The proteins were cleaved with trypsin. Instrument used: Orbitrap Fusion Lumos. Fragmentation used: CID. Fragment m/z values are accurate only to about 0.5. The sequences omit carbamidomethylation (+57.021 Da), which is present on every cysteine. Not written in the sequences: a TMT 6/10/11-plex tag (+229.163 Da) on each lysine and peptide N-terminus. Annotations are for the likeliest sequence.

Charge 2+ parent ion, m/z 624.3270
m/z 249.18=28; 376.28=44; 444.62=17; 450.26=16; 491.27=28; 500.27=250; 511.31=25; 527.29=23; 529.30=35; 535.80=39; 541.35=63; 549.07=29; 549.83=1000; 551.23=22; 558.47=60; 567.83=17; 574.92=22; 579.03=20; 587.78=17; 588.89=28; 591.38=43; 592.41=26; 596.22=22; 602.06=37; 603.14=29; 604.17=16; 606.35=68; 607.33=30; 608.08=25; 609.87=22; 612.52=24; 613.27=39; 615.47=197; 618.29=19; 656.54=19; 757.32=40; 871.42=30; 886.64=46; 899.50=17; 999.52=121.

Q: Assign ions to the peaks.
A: 249.18 y2; 491.27 y4; 529.30 b3; 757.32 b5; 871.42 b6; 999.52 b7; 511.31 b3-H2O; 615.47 precursor-H2O^2+

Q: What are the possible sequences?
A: ADIVENQVM (confident)

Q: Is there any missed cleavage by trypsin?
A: Missed cleavages: none.

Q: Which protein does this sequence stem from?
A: Glutathione S-transferase Mu 1 (Gstm1, P04905), residues 97 to 105 (not unique: other genes encoding it, 2).

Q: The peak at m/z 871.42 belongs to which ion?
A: The ion b6 gives the peak at m/z 871.42; it corresponds to the first 6 residues (ADIVEN), charge 1+.